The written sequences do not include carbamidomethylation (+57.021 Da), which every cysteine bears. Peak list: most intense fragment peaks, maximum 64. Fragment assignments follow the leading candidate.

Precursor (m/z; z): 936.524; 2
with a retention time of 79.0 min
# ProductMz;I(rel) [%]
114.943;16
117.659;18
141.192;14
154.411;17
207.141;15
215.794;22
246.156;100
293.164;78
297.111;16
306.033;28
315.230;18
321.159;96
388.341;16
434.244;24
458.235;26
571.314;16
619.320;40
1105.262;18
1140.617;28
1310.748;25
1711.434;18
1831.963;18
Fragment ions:
y2 +AR: 246.156
y4 +PD: 458.235
y5 +L: 571.314
y10: 1140.617
y12 +GI: 1310.748
b2 +[Delta:H(2)C(2)]-FF: 321.159
b3 +L: 434.244
b5 +QG: 619.320
a2: 293.164
Candidate sequences:
1. [Delta:H(2)C(2)]-FFLQGIQLNTILPDAR: probable, 85%
Modified residues: an acetaldehyde adduct on the N-terminus
Monoisotopic mass: 1871.0305 Da
Matched intensity: 65%
Bonds covered: 8 of 15
Source protein: Lysosome-associated membrane glycoprotein 1 (LAMP1, P11279)
Location: 299-314
Taxon: Homo sapiens
Order taken from the database: F1-F2, Q7-I11, P13-D14, A15-R16

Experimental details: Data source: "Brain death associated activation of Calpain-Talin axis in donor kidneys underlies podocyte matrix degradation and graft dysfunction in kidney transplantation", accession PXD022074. The sample material stems from Homo sapiens. Experimental condition: run type: fraction series; material: kidney cortex biopsy, pooled; fraction: gel slice 07. The proteins were cleaved with trypsin. Spectra were acquired on Q Exactive HF.